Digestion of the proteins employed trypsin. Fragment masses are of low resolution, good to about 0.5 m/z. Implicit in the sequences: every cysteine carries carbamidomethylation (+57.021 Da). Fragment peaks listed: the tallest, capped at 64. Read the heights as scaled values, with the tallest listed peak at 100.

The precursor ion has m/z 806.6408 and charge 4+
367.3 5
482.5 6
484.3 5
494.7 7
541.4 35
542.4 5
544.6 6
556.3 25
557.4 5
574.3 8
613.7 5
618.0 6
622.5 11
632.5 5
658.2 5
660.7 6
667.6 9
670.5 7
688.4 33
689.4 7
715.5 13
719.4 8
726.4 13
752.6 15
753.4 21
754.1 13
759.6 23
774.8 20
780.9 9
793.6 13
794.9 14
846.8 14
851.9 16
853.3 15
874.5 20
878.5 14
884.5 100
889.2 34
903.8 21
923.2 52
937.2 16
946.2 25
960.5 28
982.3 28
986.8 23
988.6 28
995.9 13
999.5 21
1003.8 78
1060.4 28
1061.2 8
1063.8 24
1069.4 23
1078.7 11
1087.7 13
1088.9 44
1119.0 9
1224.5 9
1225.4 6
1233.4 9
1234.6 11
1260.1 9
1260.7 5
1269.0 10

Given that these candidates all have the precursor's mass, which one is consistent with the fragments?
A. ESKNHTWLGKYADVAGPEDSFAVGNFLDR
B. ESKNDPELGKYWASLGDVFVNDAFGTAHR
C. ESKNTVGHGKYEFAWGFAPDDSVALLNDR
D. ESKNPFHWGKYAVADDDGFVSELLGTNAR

B, namely ESKNDPELGKYWASLGDVFVNDAFGTAHR. Matched b and y ions by option: 2 for A, 28 for B, 5 for C and 8 for D.

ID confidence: high, 99%
Assignments: y24+++ 884.5, y5+ 541.4, y17++ 889.2, y6+ 688.4, y18++ 982.3, y9+ 988.6, b17++ 946.2, b5-H2O+ 556.3, y19++ 1063.8, b18-H2O++ 986.8, y7+ 759.6, b19++ 1069.4, y14++ 753.4, y8+ 874.5, b17-H2O++ 937.2, b18++ 995.9, y10+ 1087.7, y11+ 1234.6, b22++ 1233.4, y12++ 667.6, b5+ 574.3, y6+ isotope 689.4, y6-H2O+ 670.5, y9++ 494.7, y11++ 618.0, y10++ 544.6, y5+ isotope 542.4, y4+ 484.3